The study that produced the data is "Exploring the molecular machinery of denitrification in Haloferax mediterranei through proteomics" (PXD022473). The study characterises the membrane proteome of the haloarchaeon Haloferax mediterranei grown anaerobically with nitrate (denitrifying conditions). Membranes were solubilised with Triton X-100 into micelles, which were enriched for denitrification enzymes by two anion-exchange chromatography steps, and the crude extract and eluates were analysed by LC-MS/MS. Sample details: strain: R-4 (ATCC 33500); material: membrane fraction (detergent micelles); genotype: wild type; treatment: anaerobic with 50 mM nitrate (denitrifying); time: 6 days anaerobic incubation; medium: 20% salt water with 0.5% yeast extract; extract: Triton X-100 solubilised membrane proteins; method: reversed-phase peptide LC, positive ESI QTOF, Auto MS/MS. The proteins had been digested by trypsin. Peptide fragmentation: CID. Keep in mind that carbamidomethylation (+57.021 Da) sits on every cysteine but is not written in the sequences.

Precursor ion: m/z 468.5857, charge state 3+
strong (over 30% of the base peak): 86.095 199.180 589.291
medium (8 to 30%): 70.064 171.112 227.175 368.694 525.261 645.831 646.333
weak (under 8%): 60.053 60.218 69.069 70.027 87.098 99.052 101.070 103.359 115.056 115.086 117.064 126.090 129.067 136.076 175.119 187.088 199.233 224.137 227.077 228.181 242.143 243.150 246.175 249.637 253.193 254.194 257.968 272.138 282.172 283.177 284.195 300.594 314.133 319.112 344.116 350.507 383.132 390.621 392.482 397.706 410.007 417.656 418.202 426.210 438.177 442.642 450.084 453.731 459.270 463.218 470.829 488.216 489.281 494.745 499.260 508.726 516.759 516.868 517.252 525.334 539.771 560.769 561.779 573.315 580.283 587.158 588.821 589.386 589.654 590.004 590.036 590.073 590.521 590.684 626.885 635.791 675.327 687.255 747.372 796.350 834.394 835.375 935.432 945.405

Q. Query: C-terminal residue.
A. It is arginine (R).

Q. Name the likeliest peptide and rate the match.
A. IIGAPTDYGANRR
Confidence: firm

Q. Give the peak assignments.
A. 86.10: immonium L/I | 589.29: y11²⁺ | 199.18: a2 | 525.26: y9²⁺ | 368.69: y6²⁺ | 227.18: b2 | 645.83: y12²⁺ | 70.06: immonium P | 171.11: int. IG | 136.08: immonium Y | 284.20: b3 | 87.10: immonium L/I iso1 | 175.12: y1 | 101.07: int. GA-CO | 560.77: y10²⁺ | 314.13: int. PTD | 426.21: y7²⁺ | 935.43: y8-NH3 | 580.28: y11-H2O²⁺ | 573.32: y5 | 834.39: y7-NH3 | 129.07: int. GA

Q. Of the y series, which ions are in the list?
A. y1, y5, y6, y7, y9, y10, y11 and y12.

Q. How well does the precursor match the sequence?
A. Using the theoretical m/z of 468.5845, one obtains an error of +2.5 ppm.

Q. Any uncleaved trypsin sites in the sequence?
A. 1 (after R12).